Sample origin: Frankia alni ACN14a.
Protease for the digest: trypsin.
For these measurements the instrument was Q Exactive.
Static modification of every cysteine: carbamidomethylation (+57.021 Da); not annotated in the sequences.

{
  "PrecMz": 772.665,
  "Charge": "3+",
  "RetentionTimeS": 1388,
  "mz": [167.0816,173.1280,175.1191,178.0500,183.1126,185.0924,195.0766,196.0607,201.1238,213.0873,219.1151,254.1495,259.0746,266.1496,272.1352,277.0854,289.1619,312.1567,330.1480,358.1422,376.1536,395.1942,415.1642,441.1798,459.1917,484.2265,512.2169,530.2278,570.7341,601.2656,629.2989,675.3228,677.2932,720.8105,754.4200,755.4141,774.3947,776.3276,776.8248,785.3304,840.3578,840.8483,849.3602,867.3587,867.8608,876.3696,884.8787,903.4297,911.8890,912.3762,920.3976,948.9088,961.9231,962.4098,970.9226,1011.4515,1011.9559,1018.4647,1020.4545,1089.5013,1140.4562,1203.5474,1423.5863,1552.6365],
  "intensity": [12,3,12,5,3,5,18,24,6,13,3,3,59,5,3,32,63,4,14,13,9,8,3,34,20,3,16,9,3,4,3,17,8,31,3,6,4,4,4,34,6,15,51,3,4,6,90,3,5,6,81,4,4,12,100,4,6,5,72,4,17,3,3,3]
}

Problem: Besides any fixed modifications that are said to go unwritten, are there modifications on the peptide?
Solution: Yes, record oxidation on M2.

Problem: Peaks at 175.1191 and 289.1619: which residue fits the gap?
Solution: The two peaks differ by 114.0428; this matches asparagine (N), residue mass 114.0429.

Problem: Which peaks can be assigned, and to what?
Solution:
ion	m/z
y1 +R	175.12
y2 +N	289.16
y9	1140.46
y9²⁺	570.73
y11²⁺ +GR	677.29
y12²⁺ +S	720.81
y13²⁺ +E	785.33
y14²⁺ +Q	849.36
y15²⁺ +A	884.88
y16²⁺ +A	920.40
y17²⁺ +T	970.92
y18²⁺ +V	1020.45
b2 +EM(ox)	277.09
b3 +V	376.15
b8	876.37
y2-NH3	272.14
y12-NH3	1423.59
y13-NH3	1552.64
y13-H2O²⁺	776.33
y13-NH3²⁺	776.82
y14-H2O²⁺	840.36
y14-NH3²⁺	840.85
y16-NH3²⁺	911.89
y17-H2O²⁺	961.92
y17-NH3²⁺	962.41
y18-H2O²⁺	1011.45
b2-CH4SO	213.09
b2-H2O	259.07
b3-CH4SO	312.16
b3-H2O	358.14
b4-H2O	459.19
b5-H2O	530.23
b6-H2O	601.27
b16-H2O²⁺	867.36
int. VT-CO	173.13
int. VT-H2O	183.11
int. VT	201.12
b16-H2O²⁺ iso1	867.86
y18-H2O²⁺ iso1	1011.96

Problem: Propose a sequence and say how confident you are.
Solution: EM(ox)VTAAQESGRPTGCCFENR
Confidence: high
Competing matches: n/a

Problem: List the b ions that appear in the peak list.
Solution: b2, b3 and b8.